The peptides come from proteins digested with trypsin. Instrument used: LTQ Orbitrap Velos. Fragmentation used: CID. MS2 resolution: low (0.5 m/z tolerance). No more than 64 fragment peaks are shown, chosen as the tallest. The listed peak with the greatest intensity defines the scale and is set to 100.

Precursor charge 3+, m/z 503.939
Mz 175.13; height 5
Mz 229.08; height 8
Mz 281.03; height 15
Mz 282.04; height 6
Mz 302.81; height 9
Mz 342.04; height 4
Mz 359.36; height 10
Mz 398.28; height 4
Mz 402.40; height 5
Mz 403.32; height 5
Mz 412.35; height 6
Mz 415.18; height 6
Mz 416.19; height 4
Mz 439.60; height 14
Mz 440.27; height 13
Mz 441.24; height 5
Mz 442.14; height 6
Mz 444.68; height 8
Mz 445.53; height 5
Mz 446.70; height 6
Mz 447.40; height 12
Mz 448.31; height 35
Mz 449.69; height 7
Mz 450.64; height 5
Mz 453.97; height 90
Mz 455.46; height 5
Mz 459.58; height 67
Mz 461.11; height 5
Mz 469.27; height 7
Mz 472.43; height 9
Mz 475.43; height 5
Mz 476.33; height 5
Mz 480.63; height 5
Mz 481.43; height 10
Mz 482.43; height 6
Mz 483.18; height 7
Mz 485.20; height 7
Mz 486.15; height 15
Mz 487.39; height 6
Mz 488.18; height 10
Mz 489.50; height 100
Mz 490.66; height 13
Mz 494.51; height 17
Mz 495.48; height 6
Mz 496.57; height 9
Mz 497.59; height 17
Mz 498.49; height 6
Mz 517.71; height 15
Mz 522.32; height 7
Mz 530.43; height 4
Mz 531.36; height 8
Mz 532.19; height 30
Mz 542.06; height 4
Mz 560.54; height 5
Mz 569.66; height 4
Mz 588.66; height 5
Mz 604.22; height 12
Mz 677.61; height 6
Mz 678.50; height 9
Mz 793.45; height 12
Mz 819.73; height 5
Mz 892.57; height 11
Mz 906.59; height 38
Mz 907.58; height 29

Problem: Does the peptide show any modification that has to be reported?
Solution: No, nothing to report.

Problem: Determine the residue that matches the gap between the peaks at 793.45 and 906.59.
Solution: Gap 113.14: leucine or isoleucine (L/I), residue mass 113.08.

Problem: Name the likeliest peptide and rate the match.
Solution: YILVDIDDIFVGK
Confidence: very likely
Not ruled out: n/a

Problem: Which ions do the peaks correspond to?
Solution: 359.36 b6²⁺, 453.97 y8²⁺, 489.50 b4, 490.66 b4 iso1, 604.22 b5 or b10²⁺, 678.50 y6, 793.45 y7, 906.59 y8

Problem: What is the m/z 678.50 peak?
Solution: The identity of the m/z 678.50 peak is y6: the last 6 residues (DIFVGK), charge 1+.